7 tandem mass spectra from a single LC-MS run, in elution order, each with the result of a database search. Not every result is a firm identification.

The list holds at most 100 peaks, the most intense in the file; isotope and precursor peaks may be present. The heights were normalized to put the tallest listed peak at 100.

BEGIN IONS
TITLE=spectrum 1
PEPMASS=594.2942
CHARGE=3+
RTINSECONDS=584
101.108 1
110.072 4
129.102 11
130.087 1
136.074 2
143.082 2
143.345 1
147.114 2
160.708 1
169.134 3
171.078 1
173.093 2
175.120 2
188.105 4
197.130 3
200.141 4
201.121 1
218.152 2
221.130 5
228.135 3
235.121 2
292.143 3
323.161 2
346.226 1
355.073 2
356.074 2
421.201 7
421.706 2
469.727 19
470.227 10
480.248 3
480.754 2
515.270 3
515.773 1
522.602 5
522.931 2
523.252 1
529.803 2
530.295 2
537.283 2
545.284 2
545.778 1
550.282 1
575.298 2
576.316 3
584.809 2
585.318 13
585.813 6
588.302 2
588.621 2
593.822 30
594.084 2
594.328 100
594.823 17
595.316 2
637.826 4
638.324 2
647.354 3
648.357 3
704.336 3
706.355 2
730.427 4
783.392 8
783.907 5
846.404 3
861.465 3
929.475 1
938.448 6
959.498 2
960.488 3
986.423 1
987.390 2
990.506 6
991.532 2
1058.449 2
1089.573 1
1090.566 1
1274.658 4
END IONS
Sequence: NTPGHPSINEQKEMAK
Conf.: 90%
Calculated monoisotopic mass: 1779.8574 Da; Backbone bonds with an ion: 6 of 15; Neutral mass: 1779.861 Da
Explained peaks: y(1) at 147.114 | y(2) at 218.152 | y(9) at 1090.566 | y(9)(2+) at 545.778 | y(11) at 1274.658 | y(11)(2+) at 637.826 | y(12)(2+) at 706.355 | y(14)(2+) at 783.392 | y(14)(3+) at 522.602 | y(1)-H2O at 129.102 | y(1)-NH3 at 130.087 | y(2)-H2O at 200.141 | y(2)-NH3 at 201.121 | y(7)-NH3 at 846.404 | a(2) at 188.105 | precursor-H2O(3+) at 588.302 | precursor-NH3(3+) at 588.621 | immonium K at 101.108 | immonium H at 110.072 | y(11)(2+) M+1 at 638.324

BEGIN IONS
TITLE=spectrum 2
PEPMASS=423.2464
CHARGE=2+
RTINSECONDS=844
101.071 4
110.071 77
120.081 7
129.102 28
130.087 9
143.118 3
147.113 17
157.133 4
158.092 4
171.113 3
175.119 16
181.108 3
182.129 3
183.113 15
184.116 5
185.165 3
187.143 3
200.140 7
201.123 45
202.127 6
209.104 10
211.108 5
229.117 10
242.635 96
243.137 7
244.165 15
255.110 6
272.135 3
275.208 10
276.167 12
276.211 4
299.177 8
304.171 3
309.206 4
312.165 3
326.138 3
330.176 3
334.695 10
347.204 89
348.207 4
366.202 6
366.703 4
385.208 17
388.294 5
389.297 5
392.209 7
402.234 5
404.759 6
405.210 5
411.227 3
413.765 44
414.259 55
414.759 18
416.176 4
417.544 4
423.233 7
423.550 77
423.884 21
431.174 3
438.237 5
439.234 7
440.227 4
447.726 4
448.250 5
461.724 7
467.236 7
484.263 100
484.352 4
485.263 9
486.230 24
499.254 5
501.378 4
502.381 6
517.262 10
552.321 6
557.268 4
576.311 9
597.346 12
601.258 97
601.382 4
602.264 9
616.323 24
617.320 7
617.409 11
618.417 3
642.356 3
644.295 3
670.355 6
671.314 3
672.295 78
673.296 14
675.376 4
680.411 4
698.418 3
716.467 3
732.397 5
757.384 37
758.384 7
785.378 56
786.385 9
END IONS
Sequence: LGVQATTR
Conf.: 50%
Alternatives: GLVQVSSR, 30%
Neutral mass: 844.478 Da
Explained peaks under the best match: y(1) at 175.119 | y(2) at 276.167 | y(4) at 448.250 | y(5) at 576.311 | y(6) at 675.376 | y(7) at 732.397 | b(2) at 171.113 | y(1)-NH3 at 158.092 | a(2) at 143.118 | immonium Q at 101.071
Probable second peptide in the scan: DRVDDALHATR, charge 3, m/z 423.55; its peaks: b(2) at 272.135 | y(3) at 347.204 | y(4) at 484.263 | b(4) at 486.230 | y(5) at 597.346 | b(5) at 601.258 | b(6) at 672.295 | b(7) at 785.378

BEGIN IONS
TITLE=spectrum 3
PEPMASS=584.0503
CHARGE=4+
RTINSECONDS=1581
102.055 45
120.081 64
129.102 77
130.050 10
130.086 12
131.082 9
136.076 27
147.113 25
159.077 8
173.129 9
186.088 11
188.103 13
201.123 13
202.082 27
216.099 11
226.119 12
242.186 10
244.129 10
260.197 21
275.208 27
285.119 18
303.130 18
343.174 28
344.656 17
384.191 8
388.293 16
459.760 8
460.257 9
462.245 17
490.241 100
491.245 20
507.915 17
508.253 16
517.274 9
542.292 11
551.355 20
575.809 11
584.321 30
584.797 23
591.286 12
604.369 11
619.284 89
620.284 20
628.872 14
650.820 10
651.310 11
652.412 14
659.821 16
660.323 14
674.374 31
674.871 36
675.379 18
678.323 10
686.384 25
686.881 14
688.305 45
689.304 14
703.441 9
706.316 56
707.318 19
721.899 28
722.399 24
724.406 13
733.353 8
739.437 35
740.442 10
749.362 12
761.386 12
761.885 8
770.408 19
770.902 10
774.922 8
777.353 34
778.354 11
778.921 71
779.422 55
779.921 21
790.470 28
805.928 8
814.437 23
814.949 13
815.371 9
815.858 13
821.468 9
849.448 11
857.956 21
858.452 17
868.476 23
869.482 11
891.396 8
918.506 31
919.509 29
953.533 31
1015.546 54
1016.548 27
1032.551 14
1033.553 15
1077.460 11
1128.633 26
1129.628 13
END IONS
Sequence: unassigned
Neutral mass: 2332.172 Da

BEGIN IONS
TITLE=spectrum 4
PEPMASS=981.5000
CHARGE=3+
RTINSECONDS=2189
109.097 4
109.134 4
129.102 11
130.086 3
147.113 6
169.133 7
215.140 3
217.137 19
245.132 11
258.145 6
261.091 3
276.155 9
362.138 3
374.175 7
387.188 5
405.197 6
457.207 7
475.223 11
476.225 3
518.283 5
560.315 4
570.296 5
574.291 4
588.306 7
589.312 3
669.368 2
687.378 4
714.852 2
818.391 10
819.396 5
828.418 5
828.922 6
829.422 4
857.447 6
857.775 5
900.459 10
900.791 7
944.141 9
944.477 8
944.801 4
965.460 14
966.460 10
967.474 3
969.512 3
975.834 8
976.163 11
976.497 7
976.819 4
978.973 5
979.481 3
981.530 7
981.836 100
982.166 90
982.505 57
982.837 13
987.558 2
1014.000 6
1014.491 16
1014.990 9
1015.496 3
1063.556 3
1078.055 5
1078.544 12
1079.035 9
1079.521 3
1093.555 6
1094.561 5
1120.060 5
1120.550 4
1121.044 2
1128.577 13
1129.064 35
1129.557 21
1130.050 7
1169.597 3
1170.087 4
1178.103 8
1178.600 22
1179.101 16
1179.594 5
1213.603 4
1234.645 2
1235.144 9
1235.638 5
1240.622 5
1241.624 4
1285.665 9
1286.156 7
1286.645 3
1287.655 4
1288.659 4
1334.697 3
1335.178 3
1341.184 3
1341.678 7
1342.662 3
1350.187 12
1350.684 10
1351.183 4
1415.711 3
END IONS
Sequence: no confident match
Neutral mass: 2941.478 Da

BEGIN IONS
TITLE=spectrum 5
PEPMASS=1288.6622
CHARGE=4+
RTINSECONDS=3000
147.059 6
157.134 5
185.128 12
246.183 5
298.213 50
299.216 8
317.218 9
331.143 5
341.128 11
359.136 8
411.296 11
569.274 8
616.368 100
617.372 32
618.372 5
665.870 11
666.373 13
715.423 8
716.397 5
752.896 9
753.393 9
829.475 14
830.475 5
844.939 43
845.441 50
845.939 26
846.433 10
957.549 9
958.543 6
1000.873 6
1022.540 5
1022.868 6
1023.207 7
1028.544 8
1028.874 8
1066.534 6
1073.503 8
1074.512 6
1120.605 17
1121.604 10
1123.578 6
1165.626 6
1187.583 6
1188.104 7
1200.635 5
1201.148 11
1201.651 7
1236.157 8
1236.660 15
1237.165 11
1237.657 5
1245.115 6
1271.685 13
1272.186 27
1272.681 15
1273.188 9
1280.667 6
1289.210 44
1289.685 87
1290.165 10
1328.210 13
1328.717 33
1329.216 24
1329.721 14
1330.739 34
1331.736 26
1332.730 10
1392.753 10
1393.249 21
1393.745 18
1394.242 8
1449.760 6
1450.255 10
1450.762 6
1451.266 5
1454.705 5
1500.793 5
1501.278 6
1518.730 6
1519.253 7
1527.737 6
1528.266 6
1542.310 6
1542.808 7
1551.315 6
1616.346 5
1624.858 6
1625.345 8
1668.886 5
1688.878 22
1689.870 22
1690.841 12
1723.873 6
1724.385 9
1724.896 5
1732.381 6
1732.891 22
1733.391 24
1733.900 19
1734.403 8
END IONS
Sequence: unassigned
Neutral mass: 5150.620 Da

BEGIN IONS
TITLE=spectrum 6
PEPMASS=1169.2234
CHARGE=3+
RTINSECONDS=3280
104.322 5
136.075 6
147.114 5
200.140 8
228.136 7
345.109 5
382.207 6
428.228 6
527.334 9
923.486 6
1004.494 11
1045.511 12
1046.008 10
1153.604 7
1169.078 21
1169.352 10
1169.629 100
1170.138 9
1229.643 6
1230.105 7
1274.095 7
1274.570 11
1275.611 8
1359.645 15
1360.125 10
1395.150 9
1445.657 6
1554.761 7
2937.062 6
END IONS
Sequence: not identified
Neutral mass: 3504.648 Da

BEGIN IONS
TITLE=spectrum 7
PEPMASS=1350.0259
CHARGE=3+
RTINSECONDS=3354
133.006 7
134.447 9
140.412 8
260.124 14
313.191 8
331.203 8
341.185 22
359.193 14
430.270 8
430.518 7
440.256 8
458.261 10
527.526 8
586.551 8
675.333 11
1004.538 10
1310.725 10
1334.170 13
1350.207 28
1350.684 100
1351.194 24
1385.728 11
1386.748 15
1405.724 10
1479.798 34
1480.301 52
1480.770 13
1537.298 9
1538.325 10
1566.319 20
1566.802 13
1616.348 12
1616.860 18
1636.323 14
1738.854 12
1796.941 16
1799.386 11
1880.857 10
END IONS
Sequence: no reliable match
Neutral mass: 4047.056 Da

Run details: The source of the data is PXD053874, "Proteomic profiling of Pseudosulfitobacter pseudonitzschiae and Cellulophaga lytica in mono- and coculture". Species in the dataset: Cellulophaga lytica and Pseudosulfitobacter pseudonitzschiae. Digestion protease: trypsin. Setup: Orbitrap Exploris 480, HCD.